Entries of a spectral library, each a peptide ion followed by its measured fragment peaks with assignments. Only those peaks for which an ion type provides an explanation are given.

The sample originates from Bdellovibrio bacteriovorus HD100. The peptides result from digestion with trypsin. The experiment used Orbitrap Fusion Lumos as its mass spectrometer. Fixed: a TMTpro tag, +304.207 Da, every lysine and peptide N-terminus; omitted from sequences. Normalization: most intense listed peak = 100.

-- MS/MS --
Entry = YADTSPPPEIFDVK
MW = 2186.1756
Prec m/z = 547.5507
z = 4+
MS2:
120.08, 33 F immonium / 305.21, 17 tag ion / 324.16, 18 int. PPE / 421.21, 17 int. PPPE / 451.32, 100 y1 / 468.28, 28 b1
550.39, 29 y2 / 654.34, 29 b3 / 665.40, 31 y3 / 812.49, 15 y4 / 824.41, 38 b5-18 / 842.42, 31 b5
Conf.: near certain, 99%

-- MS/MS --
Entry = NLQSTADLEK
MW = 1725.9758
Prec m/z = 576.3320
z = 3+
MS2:
242.15, 5 int. LQ / 281.68, 6 y2-18^2+ / 288.12, 9 int. TAD / 305.21, 15 tag ion / 375.15, 9 int. STAD / 419.26, 80 b1
451.32, 100 y1 / 504.35, 8 a2 / 532.34, 71 b2 / 562.35, 19 y2-18 / 580.36, 97 y2 / 632.40, 7 a3
660.40, 55 b3 / 693.45, 22 y3 / 729.42, 17 b4-18 / 747.43, 15 b4 / 790.46, 4 y4-18 / 808.47, 26 y4
830.47, 10 b5-18 / 848.48, 6 b5 / 879.51, 9 y5 / 919.52, 6 b6 / 1017.52, 3 b7-17 / 1034.54, 42 b7
1067.59, 4 y7
Conf.: near certain, 99%

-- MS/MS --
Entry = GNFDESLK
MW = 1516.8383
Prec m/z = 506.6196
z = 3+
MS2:
120.08, 21 F immonium / 245.08, 5 int. DE / 263.10, 4 int. FD / 282.71, 2 y2^2+ / 305.21, 10 tag ion / 362.23, 9 b1
448.29, 3 a2 / 451.32, 100 y1 / 476.28, 47 b2 / 564.40, 19 y2 / 595.35, 10 a3 / 623.35, 24 b3
651.44, 15 y3 / 738.37, 33 b4 / 762.46, 2 y4-18 / 839.42, 2 a5 / 867.42, 10 b5 / 926.45, 3 a6
936.44, 10 b6-18 / 954.45, 8 b6
Conf.: near certain, 99%

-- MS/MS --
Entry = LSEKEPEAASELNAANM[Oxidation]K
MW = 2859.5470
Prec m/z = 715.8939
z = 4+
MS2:
217.08, 3 int. SE / 227.10, 6 int. EP / 228.13, 3 int. LN / 257.12, 2 int. NAA / 267.68, 5 y2-64^2+ / 298.14, 7 int. PEA
299.17, 2 int. LNA / 299.68, 4 y2^2+ / 305.21, 7 tag ion / 356.70, 6 y3^2+ / 369.18, 3 int. PEAA / 392.22, 3 y4^2+
418.30, 9 b1 / 451.32, 34 y1 / 533.84, 16 b4^2+ / 534.35, 13 y2-64 / 598.36, 100 y2 / 634.37, 5 b3
648.40, 18 y3-64 / 695.37, 5 y3-17 / 711.41, 42 b7^2+ / 712.40, 26 y3 / 719.44, 9 y4-64 / 746.93, 33 b8^2+
782.45, 35 b9^2+ / 783.44, 14 y4 / 816.96, 15 b10-18^2+ / 825.96, 16 b10^2+ / 881.48, 14 b11-18^2+ / 890.48, 53 b11^2+
904.52, 3 y6-64 / 947.03, 11 b12^2+ / 951.49, 2 y6-17 / 968.51, 3 y6 / 1004.05, 9 b13^2+ / 1039.57, 4 b14^2+
1195.72, 4 b5
Conf.: near certain, 99%